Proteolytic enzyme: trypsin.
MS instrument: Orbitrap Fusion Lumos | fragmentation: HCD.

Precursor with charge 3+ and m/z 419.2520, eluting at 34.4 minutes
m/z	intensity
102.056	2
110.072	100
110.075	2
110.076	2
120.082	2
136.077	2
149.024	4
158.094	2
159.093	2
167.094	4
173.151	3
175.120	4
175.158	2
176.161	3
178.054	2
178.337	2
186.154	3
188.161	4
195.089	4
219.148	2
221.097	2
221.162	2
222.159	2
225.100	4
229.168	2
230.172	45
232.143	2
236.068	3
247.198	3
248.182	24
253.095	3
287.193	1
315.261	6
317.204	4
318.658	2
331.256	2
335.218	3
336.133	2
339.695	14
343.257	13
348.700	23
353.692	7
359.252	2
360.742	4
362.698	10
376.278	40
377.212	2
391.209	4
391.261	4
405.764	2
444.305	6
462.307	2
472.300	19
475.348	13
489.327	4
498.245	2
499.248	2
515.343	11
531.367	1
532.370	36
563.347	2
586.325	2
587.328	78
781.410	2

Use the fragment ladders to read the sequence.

Given a precursor m/z of 419.2520 and a charge of 3+, the neutral mass equals 1254.734 Da.

y ions: C-terminus first, starting mass water plus a proton (19.018):
y1 376.278: +357.260 = K(+229.16)
y2 475.348: +99.070 = V
y3 532.370: +57.022 = G
Between the last y ion and the whole peptide (MH+): 723.37 = a gap, not read here

From the N-terminus, the b series, with one proton (1.007) as its origin:
b1 343.257: +342.250 = L/I with the terminal +229.16
b2 472.300: +129.043 = E
b3 587.328: +115.028 = D
b5 781.410: +194.082 = a gap that may be G + H (this step gives no order)
Subtracting water and the last b ion from MH+: 456.32 = a gap that may be K(+229.16) + V (this step gives no order)

b 587.328 plus y 532.370 differs from the neutral mass plus two protons by 137.05 = H

The peptide assignment is [TMT6plex]-LEDHGVK[TMT6plex], for which the calculated mass is 1254.734 Da. The ladders do not distinguish L from I.

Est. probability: 99%
Annotated peaks:
ion	m/z
immonium E	102.056
immonium H	110.072
int. HG-CO	167.094
int. HG	195.089
int. DH-CO	225.100
intact tag	230.172
int. DH	253.095
a1	315.261
y4++	335.218
b1	343.257
b4-H2O++	353.692
y1-NH3	359.252
b4++	362.698
y1	376.278
b5++	391.209
a2	444.305
b2	472.300
y2	475.348
y3-NH3	515.343
y3	532.370
b3	587.328
b5	781.410